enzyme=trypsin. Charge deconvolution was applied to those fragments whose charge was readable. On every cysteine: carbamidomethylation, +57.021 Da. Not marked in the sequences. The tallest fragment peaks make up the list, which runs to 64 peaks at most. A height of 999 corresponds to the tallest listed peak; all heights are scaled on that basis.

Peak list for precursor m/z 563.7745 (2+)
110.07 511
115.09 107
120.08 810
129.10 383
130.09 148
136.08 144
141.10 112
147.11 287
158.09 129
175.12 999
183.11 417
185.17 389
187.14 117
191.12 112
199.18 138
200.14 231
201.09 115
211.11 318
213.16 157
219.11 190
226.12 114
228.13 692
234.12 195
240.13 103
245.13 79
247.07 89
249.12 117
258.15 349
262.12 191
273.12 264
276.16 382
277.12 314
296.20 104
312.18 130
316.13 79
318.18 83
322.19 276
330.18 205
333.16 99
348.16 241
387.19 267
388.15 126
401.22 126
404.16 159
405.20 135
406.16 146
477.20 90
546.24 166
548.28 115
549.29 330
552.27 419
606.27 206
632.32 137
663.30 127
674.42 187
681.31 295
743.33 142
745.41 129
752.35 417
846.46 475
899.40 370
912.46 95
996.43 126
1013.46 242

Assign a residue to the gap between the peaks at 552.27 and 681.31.
Observed 129.04, residue mass 129.04, matched to glutamate (E).

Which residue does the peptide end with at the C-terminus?
Lysine (K)

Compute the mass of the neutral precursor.
From (m/z − 1.00728) × 2 we get 1125.534 Da.

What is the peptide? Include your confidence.
INFAEFEEK
Probability: 99%
Alternative assignments: none

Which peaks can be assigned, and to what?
[(147.11, "y1"), (276.16, "y2"), (405.20, "y3"), (552.27, "y4"), (681.31, "y5"), (752.35, "y6"), (1013.46, "y8"), (228.13, "b2"), (129.10, "y1-H2O"), (130.09, "y1-NH3"), (258.15, "y2-H2O"), (387.19, "y3-H2O"), (663.30, "y5-H2O"), (996.43, "y8-NH3"), (211.11, "b2-NH3"), (200.14, "a2"), (333.16, "internal-NFA"), (348.16, "internal-FAE"), (406.16, "internal-EFE"), (477.20, "internal-AEFE"), (120.08, "imm F")]

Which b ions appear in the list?
b2.

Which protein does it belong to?
Formin-like protein isoform X1 (LOC118268827, A0A9R0EJM8, Spodoptera frugiperda), residues 639 to 647; the same sequence is also encoded elsewhere (other genes: 1).

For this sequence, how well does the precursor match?
The m/z should be 563.7744 in theory, so the error is +0.2 ppm.

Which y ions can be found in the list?
y1, y2, y3, y4, y5, y6 and y8.